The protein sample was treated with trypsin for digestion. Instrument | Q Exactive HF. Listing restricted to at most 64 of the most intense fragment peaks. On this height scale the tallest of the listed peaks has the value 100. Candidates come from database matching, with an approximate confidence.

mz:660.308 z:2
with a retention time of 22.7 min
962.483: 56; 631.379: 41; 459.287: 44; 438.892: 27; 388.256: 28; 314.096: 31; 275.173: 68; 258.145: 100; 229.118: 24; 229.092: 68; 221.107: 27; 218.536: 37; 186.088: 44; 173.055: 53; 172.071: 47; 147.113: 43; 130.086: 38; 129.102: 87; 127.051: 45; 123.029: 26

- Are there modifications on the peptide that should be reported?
  None.

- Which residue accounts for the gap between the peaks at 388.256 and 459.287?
  The separation is 71.031, consistent with alanine (A) at residue mass 71.037.

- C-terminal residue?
  It is lysine (K).

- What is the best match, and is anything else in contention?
  GDGQTDDTAAIQK 0.99

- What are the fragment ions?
  258.145 y(2)-NH3+, 129.102 y(1)-H2O+, 275.173 y(2)+, 962.483 y(9)+, 173.055 b(2)+, 186.088 int. GQ, 459.287 y(4)+, 147.113 y(1)+, 631.379 y(6)+, 130.086 y(1)-NH3+, 388.256 y(3)+

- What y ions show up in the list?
  y1, y2, y3, y4, y6 and y9.

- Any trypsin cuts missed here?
  It has none.

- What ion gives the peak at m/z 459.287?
  m/z 459.287 corresponds to y(4)+, i.e. the last 4 residues (AIQK), charge 1+.

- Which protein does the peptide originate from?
  Glucan 1,3-beta-glucosidase (IFM46972_00687, A0A8H3N0J1, Aspergillus udagawae), residues 601 to 613 (shared; other genes: 6).